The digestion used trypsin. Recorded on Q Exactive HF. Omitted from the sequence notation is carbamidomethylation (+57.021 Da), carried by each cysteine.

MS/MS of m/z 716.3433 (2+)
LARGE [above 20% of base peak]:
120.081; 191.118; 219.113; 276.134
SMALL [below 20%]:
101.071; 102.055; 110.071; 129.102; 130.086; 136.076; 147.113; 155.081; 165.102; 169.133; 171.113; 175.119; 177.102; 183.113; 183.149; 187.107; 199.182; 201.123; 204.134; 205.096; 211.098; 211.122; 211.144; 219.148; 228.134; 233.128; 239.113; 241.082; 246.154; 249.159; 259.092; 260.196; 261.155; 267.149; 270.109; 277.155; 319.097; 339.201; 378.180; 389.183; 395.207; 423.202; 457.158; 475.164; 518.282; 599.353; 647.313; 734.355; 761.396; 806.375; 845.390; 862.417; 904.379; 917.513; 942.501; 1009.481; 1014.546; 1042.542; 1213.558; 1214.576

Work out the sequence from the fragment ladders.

Neutral precursor mass: 1430.672 Da, from m/z 716.3433 at charge 2+.

Here is the y series, read from the C-terminus and starting from water plus a proton (19.018):
y1 147.113: +128.095 = K
y2 260.196: +113.083 = L/I
y4 518.282: +258.086 = maybe E + E
y6 734.355: +216.073 = a gap that fits D + T, or E + S (order open)
y7 862.417: +128.062 = Q
y8 1009.481: +147.064 = F
From the final y ion to the whole peptide (MH+): 422.20 = residues not identified by this step

With a proton (1.007) as the starting point, the b ladder from the N-terminus reads:
b2 219.113: +218.106 = a gap that fits A + F (order open)
b3 276.134: +57.021 = G
b4 423.202: +147.068 = F

Together the steps give (218.106 Da)GFFQ(216.073 Da)(258.086 Da)LK, with each open stretch written as its mass. L = Leu or Ile.

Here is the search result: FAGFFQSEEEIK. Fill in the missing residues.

- FA: calculated 218.106, observed 218.106
- SE: calculated 216.075, observed 216.073
- EE: calculated 258.085, observed 258.086
Calculated mass 1430.672 Da; observed 1430.672 Da.

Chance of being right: 99%
Annotated peaks:
| m/z | ion |
|---|---|
| 147.113 | y1 |
| 260.196 | y2 |
| 518.282 | y4 |
| 734.355 | y6 |
| 862.417 | y7 |
| 1009.481 | y8 |
| 219.113 | b2 |
| 276.134 | b3 |
| 423.202 | b4 |
| 129.102 | y1-H2O |
| 130.086 | y1-NH3 |
| 845.390 | y7-NH3 |
| 191.118 | a2 |
| 395.207 | a4 |
| 177.102 | int(GF-CO) |
| 205.096 | int(GF) |
| 241.082 | int(EE-H2O) |
| 259.092 | int(EE) |
| 475.164 | int(SEEE) |
| 101.071 | immonium Q |
| 102.055 | immonium E |
| 120.081 | immonium F |